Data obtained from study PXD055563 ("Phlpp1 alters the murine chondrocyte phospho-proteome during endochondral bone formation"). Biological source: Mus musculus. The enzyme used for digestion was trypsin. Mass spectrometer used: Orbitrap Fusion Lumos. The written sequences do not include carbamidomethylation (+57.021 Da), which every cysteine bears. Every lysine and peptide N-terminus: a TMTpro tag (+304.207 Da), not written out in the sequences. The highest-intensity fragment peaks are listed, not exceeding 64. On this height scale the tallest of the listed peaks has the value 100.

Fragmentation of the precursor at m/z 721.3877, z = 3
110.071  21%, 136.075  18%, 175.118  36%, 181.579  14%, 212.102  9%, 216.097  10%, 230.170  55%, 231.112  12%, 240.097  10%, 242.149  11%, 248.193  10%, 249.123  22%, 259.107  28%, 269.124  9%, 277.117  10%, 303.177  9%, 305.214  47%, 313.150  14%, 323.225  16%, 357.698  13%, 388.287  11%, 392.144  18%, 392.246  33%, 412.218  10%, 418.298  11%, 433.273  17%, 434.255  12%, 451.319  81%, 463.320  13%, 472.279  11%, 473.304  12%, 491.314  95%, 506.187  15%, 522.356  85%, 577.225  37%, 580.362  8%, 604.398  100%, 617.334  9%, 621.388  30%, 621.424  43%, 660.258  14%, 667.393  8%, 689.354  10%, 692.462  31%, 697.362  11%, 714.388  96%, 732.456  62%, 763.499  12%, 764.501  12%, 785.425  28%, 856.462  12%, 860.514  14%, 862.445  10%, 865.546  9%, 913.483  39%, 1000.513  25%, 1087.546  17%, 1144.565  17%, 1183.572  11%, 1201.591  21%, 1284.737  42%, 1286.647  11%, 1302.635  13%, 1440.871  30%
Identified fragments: y1 at 175.118; y2 at 303.177; y5 at 617.334; y6 at 714.388; y6(2+) at 357.698; y7 at 785.425; y8 at 856.462; y9 at 913.483; y10 at 1000.513; y11 at 1087.546; y12 at 1144.565; y13 at 1201.591; y14 at 1302.635; b1 at 392.246; b2 at 491.314; b3 at 604.398; b4 at 732.456; b5 at 860.514; y6-NH3 at 697.362; y13-H2O at 1183.572; b2-H2O at 473.304; a2 at 463.320; int. TN at 216.097; int. LQ at 242.149; int. PTN at 313.150; int. PTNV at 412.218; whole tag at 305.214
Plausible peptides:
- SVLQQTGGSSGAAPTNVQR (confidence 0.99)
Modifications: only the fixed ones
Elemental formula: C83[13C]7H153N27[15N]2O32
Calculated mass: 2161.1412 Da
Precursor error: +0.0 ppm
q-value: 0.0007
Protein match: Aminoacyl tRNA synthase complex-interacting multifunctional protein 2 (Aimp2, Q8R010)
Species: Mus musculus
Observed mass: 2161.141 Da
Order taken from the database: T15-V17